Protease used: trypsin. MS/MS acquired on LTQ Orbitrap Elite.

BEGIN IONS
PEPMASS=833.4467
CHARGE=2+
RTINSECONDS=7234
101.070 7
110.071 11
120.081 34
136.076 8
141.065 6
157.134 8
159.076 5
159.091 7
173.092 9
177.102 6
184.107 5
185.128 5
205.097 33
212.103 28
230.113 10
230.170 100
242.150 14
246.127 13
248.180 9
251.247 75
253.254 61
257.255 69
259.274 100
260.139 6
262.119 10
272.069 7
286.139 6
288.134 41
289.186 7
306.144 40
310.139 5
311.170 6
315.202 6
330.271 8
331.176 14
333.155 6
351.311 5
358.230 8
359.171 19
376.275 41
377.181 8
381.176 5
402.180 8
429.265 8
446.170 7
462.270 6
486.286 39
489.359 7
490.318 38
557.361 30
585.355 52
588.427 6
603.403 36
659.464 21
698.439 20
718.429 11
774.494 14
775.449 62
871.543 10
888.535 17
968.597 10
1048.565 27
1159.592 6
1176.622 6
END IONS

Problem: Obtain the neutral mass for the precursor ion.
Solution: In daltons, 1664.879, from (m/z − 1.00728) × 2.

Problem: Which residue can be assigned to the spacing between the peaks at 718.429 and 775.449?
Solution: The observed gap, 57.020, agrees with the residue mass of glycine (G), 57.021.

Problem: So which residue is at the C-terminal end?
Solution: Residue: lysine (K).

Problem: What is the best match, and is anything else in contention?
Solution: FGTALQC(cam)IGDINK(tmt)
Confidence: confident, 99%

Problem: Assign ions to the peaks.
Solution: {"101.070": "imm Q", "120.081": "imm F", "177.102": "a2", "205.097": "b2", "212.103": "internal-GTA-H2O", "230.113": "internal-GTA", "230.170": "whole tag", "286.139": "internal-IGD", "288.134": "b3-H2O", "306.144": "b3", "359.171": "b4-H2O", "376.275": "y1", "377.181": "b4", "402.180": "internal-LQC(cam)", "446.170": "internal-C(cam)IGD", "490.318": "y2", "603.403": "y3", "718.429": "y4", "775.449": "y5", "888.535": "y6", "1048.565": "y7", "1159.592": "y8-NH3", "1176.622": "y8"}